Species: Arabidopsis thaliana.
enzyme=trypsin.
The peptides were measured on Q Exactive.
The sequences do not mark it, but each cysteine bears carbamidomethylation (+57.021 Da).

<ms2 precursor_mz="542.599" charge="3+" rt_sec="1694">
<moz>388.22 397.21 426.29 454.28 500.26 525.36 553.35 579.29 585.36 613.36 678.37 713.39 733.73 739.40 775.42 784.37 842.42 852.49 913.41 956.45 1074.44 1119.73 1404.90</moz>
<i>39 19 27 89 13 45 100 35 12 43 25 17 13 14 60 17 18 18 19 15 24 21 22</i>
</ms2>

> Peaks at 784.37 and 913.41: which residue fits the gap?
The spacing of 129.04 matches glutamate (E), whose residue mass is 129.04.

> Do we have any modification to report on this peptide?
None to report.

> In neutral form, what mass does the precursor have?
Computed: 1624.775 Da. Method: (m/z − 1.00728) × 3.

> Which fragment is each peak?
397.21 [y3] | 454.28 [b4] | 553.35 [b5] | 713.39 [b6] | 784.37 [y6] | 842.42 [b7] | 913.41 [y7] | 956.45 [b8]

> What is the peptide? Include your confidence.
RPSLVCENCLYSK
Confidence in the match: 99%
Lower-ranked matches: none
Likely co-fragmented peptide: KEEILPAAPVTTETK (3+), giving 579.29 [y5] | 613.36 [b5] | 678.37 [y6] | 775.42 [y7] | 852.49 [b8]